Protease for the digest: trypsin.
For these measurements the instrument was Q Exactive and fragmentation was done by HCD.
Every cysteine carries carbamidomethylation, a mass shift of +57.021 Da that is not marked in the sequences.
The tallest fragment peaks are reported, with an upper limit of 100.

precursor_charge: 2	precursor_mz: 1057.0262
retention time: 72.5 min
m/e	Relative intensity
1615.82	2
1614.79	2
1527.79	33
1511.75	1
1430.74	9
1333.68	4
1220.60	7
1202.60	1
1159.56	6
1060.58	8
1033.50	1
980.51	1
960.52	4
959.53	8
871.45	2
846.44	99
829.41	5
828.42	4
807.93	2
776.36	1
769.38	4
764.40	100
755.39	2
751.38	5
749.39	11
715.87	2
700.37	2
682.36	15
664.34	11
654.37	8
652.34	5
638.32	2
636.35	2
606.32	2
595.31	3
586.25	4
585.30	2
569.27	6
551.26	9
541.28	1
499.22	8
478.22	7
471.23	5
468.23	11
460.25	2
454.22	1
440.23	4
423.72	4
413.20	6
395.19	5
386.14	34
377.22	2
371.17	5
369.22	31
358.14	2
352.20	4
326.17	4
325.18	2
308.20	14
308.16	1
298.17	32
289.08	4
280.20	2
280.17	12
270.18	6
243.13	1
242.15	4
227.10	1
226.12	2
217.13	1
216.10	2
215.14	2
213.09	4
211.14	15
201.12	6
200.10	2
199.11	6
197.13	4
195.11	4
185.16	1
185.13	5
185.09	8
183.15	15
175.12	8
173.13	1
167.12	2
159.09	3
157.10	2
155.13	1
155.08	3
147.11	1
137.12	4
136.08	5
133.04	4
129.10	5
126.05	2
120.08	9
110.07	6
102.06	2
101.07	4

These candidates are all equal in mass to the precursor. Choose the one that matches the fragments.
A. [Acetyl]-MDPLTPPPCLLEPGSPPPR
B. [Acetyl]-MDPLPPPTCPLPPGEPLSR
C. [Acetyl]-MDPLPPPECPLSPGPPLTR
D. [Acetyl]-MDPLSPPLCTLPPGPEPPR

Final answer: D, [Acetyl]-MDPLSPPLCTLPPGPEPPR.

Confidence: very high
Fragment assignments: y1 (175.12) | y3 (369.22) | y5 (595.31) | y6 (652.34) | y7 (749.39) | y8 (846.44) | y9 (959.53) | y10 (1060.58) | y11 (1220.60) | y12 (1333.68) | y13 (1430.74) | y13^2+ (715.87) | y14 (1527.79) | y14^2+ (764.40) | y15^2+ (807.93) | b2 (289.08) | b3 (386.14) | b4 (499.22) | b5 (586.25) | y3-NH3 (352.20) | y8-H2O (828.42) | y8-NH3 (829.41) | y11-H2O (1202.60) | y14-H2O^2+ (755.39) | a3 (358.14) | a4 (471.23) | internal PG (155.08) | internal SP-CO (157.10) | internal PP-CO (167.12) | internal LS-CO (173.13) | internal PL-CO (183.15) | internal SP (185.09) | internal PP (195.11) | internal TL-H2O (197.13) | internal PE-CO (199.11) | internal LS (201.12) | internal PL (211.14) | internal DP (213.09) | internal TL (215.14) | internal PE (227.10) | internal PLS-H2O (280.17) | internal PLS (298.17) | internal PPL (308.20) | internal DPL (326.17) | internal PLC (371.17) | internal DPLS (413.20) | internal PPLC (468.23) | internal PPLCT (569.27) | internal PLCTL (585.30) | internal PPLCTL (682.36) | imm E (102.06) | imm C(cam) (133.04)